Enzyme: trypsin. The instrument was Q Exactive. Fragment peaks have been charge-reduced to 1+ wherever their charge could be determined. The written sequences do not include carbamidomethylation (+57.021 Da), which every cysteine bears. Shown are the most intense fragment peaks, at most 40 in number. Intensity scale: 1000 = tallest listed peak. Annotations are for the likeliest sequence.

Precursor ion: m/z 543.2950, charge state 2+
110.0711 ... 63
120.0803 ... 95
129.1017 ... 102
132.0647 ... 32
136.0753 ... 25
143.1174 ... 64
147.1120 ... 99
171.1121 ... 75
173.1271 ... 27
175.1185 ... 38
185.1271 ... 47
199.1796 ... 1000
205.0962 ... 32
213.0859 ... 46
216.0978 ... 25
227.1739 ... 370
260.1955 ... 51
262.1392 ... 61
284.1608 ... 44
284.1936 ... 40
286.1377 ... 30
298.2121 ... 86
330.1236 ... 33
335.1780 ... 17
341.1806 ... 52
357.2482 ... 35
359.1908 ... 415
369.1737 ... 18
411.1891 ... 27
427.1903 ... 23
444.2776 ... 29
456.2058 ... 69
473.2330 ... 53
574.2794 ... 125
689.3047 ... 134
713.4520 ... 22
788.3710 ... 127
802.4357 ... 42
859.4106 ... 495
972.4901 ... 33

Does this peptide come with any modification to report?
No, there is none to report.

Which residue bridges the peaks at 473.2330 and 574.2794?
The spacing comes out at 101.0464. That corresponds to threonine (T), residue mass 101.0477.

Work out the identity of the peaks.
{"147.1120": "y1", "262.1392": "y2", "359.1908": "y3", "473.2330": "y4", "574.2794": "y5", "689.3047": "y6", "788.3710": "y7", "859.4106": "y8", "972.4901": "y9", "227.1739": "b2", "298.2121": "b3", "129.1017": "y1-H2O", "341.1806": "y3-H2O", "456.2058": "y4-NH3", "199.1796": "a2", "143.1174": "AV-CO internal", "171.1121": "AV internal", "185.1271": "IA internal", "213.0859": "PD internal", "216.0978": "TN internal", "284.1936": "IAV internal", "286.1377": "AVD internal"}

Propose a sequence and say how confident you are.
IIAVDTNPDK, probability 0.99

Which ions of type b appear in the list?
b2 and b3.